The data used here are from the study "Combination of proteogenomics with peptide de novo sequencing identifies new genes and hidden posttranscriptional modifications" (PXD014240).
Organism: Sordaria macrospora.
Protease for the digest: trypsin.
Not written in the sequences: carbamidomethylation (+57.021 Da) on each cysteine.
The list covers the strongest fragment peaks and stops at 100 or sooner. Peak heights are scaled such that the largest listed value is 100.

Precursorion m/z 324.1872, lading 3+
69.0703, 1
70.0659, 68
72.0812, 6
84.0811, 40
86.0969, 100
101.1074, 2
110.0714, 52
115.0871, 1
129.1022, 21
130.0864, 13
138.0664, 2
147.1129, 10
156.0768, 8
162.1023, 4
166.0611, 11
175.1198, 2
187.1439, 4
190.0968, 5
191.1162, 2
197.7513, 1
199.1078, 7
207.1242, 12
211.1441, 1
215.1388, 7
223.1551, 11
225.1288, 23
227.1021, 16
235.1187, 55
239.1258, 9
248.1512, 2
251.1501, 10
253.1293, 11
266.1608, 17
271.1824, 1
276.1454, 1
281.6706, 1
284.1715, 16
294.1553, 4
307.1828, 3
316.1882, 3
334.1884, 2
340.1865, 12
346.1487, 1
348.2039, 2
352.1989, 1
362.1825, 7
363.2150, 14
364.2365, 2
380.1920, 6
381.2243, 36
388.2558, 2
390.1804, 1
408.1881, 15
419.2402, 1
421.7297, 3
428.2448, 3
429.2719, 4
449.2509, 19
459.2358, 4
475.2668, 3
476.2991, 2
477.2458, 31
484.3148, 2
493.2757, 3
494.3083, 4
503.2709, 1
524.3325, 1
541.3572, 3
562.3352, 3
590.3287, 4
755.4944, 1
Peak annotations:
70.0659: imm P
84.0811: imm K-NH3
86.0969: imm L/I
101.1074: imm K
110.0714: imm H
129.1022: y1-H2O
130.0864: y1-NH3
147.1129: y1
191.1162: y3 2+
199.1078: a2
207.1242: int(PH-CO)
211.1441: int(LP)
223.1551: int(LH-CO)
227.1021: b2
235.1187: int(PH)
239.1258: b4 2+
251.1501: int(LH)
266.1608: y2-H2O
284.1715: y2
316.1882: y5 2+
340.1865: b3
348.2039: int(HLP)
362.1825: int(ELH-H2O)
363.2150: y3-H2O
364.2365: int(LHL)
380.1920: int(ELH)
381.2243: y3
428.2448: y7-H2O 2+
449.2509: a4
459.2358: b4-H2O
476.2991: y4-H2O
477.2458: b4
493.2757: int(ELHL)
494.3083: y4
562.3352: a5
590.3287: b5
Peptide call: PELHLPHK
Conf.: secure
Calculated mass: 969.5396 Da
Error: +0.2 ppm
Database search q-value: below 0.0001
Protein match: Uncharacterized protein (SMACR_12071, A0A8S8ZY69)
Neutral mass: 969.540 Da
Order not shown by the fragments: P1-E2